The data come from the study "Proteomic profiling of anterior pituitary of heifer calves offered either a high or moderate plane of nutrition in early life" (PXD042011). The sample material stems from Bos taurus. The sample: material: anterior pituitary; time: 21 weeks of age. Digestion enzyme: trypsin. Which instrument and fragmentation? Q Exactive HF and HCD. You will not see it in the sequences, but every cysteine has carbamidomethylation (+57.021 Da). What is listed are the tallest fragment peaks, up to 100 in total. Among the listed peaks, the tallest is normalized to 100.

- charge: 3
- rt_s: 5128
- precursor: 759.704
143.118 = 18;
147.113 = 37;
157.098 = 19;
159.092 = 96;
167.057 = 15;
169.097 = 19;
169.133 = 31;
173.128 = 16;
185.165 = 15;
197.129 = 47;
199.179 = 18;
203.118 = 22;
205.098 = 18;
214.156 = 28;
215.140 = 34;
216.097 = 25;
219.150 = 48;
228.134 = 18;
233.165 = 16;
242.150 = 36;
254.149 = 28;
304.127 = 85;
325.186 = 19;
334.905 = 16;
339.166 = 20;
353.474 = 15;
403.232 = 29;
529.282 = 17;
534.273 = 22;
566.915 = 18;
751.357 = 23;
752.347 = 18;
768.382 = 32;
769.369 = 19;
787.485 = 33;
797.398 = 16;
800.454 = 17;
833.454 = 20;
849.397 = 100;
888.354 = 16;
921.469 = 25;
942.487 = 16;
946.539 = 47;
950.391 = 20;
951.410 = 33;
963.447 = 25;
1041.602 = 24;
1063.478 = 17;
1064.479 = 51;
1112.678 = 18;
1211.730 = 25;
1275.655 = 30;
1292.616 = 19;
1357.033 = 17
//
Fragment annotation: 147.113: y1, 403.232: y4, 534.273: y5, 752.347: y7, 849.397: y8, 963.447: y9, 1064.479: y10, 242.150: b2, 339.166: b3-NH3, 768.382: b7-H2O, 769.369: b7-NH3, 214.156: a2, 529.282: int LQWT, 159.092: Imm-W
Best hit: QLNSETLLQWTNPSMMANAK
Estimated confidence: 90%
Calculated mass: 2276.0929 Da
Protein's organism: Bos taurus
Order not fixed by the main ion series: Q1-L2, N3-W10, S14-M15, A17-A19